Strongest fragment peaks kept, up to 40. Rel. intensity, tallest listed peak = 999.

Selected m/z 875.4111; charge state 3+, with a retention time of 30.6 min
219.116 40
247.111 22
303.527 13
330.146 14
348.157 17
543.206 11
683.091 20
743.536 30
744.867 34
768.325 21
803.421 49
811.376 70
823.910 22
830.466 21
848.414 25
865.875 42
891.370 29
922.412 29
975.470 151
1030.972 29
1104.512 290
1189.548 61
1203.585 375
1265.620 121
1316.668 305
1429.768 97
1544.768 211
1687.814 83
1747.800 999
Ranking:
* M(+15.99)VTATDDQTTDIIVEGDKEEIER [very likely, 90%]
Modified residues: oxidation on M1
Formula: C107H178N28O46S
Calculated mass: 2623.2171 Da
Precursor mass error: -2.1 ppm
Backbone bonds with an ion: 9 of 22
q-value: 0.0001
Source protein: CCB1 (CHLRE_16g662150v5, A5H8H8)
Position in protein: 226-248
Taxon: Chlamydomonas reinhardtii
Observed mass: 2623.211 Da
Residues the ladder does not order: M1-V2, A4-T10, G16-D17, K18-R23
Peaks accounted for:
219.116 40 a2+
247.111 22 b2+
303.527 13 ?
330.146 14 b3-H2O+
348.157 17 b3+
543.206 11 ?
683.091 20 ?
743.536 30 ?
744.867 34 ?
768.325 21 ?
803.421 49 y6+
811.376 70 ?
823.910 22 ?
830.466 21 ?
848.414 25 ?
865.875 42 ?
891.370 29 ?
922.412 29 ?
975.470 151 y8+
1030.972 29 b19-H2O++
1104.512 290 y9+
1189.548 61 y21++
1203.585 375 y10+
1265.620 121 ?
1316.668 305 y11+
1429.768 97 y12+
1544.768 211 y13+
1687.814 83 ?
1747.800 999 ?

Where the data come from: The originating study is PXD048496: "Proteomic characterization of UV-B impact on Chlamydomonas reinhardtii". Organism(s): Chlamydomonas reinhardtii. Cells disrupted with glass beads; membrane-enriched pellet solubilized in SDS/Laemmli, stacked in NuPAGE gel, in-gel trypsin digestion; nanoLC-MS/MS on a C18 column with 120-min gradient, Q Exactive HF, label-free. The proteins were cleaved with trypsin. Instrument used: Q Exactive HF.